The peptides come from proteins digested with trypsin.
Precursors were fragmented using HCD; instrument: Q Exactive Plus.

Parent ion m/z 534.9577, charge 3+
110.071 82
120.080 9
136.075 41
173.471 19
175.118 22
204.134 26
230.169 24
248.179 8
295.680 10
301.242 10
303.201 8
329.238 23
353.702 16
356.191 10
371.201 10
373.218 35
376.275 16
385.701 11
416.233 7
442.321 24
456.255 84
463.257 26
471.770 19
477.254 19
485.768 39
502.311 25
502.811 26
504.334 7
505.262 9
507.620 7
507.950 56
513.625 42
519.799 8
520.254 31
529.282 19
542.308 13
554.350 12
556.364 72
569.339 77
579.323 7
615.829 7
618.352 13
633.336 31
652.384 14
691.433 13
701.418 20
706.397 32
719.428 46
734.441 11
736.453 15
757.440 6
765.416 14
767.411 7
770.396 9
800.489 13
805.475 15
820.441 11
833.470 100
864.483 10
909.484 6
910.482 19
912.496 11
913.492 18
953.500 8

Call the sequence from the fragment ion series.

Neutral precursor mass: 1601.851 Da, from m/z 534.9577 at charge 3+.

The y ladder begins at 19.018 (water plus a proton) and is read from the C-terminus:
y1 175.118: +156.100 = R
y3 373.218: +198.100 = a gap, perhaps P + T
y4 520.254: +147.036 = M(+15.99)
y5 633.336: +113.082 = L/I
y6 770.396: +137.060 = H
Last y ion to whole peptide (MH+): 832.46 = a gap of unknown composition

b series from the N-terminal end, starting value H+ (1.007):
b1 329.238: +328.231 = V with the terminal +229.16
b2 442.321: +113.083 = L/I
b3 556.364: +114.043 = N
b4 719.428: +163.064 = Y
b5 833.470: +114.042 = N

What the steps support is [TMT6plex]-VLNYNHLM[Oxidation]{198.100}R; they leave the rest open. Mass does not tell L from I, so L stands for either.

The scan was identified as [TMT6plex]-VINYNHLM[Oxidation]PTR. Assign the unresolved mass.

198.100 = PT (calculated 198.100)
Calculated mass 1601.855 Da; observed 1601.851 Da.

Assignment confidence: 0.99
Fragment matches: 833.47: b(5) | 456.26: y(4)-CH4SO | 110.07: imm H | 569.34: y(5)-CH4SO | 556.36: b(3) | 719.43: b(4) | 513.63: precursor-CH4SO^3 | 136.08: imm Y | 485.77: b(6)^2 | 373.22: y(3) | 706.40: y(6)-CH4SO | 633.34: y(5) | 520.25: y(4) | 442.32: b(2) | 230.17: intact tag | 329.24: b(1) | 175.12: y(1) | 701.42: b(4)-H2O | 529.28: precursor-NH3^3 | 477.25: b(6)-NH3^2 | 353.70: y(6)-CH4SO^2 | 805.48: a(5) | 691.43: a(4) | 542.31: b(7)^2 | 820.44: y(7)-CH4SO | 385.70: y(6)^2 | 356.19: y(3)-NH3 | 301.24: a(1) | 770.40: y(6) | 953.50: b(6)-NH3 | 615.83: b(8)^2